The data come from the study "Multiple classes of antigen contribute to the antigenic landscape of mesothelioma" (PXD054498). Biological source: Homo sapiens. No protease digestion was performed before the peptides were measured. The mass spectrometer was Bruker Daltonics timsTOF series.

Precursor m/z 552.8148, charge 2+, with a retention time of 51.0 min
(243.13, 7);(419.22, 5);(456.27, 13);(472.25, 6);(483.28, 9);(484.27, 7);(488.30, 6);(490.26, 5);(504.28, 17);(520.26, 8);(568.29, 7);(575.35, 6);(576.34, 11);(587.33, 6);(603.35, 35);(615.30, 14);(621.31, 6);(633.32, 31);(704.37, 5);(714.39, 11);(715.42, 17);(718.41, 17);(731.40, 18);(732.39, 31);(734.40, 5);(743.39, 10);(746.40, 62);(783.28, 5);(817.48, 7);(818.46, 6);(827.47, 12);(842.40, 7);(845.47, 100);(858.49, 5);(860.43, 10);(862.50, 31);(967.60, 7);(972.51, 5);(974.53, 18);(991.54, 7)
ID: LEFKDLVQL
Confidence in the match: 0.99
Lower-ranked matches: none
Mods: none
Theoretical neutral mass: 1103.6227 Da
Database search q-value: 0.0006
Organism: Homo sapiens
Observed mass: 1103.615 Da
Order not fixed by the main ion series: Q8-L9
Peak assignments: 243.13 b(2), 504.28 int. FKDL, 587.33 y(5), 615.30 b(5)-H2O, 633.32 b(5), 715.42 y(6), 718.41 a(6), 746.40 b(6), 817.48 a(7), 827.47 b(7)-H2O, 845.47 b(7), 862.50 y(7), 974.53 y(8)-NH3, 991.54 y(8)